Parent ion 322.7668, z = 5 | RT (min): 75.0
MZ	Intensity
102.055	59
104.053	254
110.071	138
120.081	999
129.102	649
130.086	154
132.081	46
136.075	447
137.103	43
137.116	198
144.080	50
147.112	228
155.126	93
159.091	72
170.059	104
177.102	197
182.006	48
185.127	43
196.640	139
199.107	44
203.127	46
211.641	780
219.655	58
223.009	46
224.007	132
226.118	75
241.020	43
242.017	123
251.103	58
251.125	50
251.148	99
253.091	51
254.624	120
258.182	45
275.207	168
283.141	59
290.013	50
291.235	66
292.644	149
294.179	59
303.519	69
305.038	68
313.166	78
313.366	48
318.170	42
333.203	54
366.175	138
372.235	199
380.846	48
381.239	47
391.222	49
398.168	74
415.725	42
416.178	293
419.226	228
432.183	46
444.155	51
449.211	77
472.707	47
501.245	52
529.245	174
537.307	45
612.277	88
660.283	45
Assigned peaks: 147.112 y1 +K, 275.207 y2 +K, 211.641 y3 2+ +F, 537.307 y4 +D, 333.203 y5 2+ +K, 419.226 y7 2+ +GD, 660.283 b5, 129.102 y1-H2O, 130.086 y1-NH3, 258.182 y2-NH3, 203.127 y3-NH3 2+, 251.148 internal LH, 253.091 internal HD, 366.175 internal LHD, 416.178 internal GDKD, 104.053 imm M, 110.071 imm H, 120.081 imm F, 136.075 imm Y
Ranked matches:
1. MLHDYIGDKDFKK [99%]
Modified residues: none | Monoisotopic mass: 1608.7970 Da | Mass error: +0.4 ppm | Precursor neutral mass: 1608.798 Da | Order not fixed by the main ion series: M1-Y5, G7-D8

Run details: The sample was sourced from Homo sapiens. Conditions of this sample: material: prostate tissue (FFPE radical prostatectomy); extract: whole cell protein extract, SAX fractionated; method: Super-SILAC spike-in reference, Q Exactive. Protein cleavage by trypsin. Fragmentation used: HCD.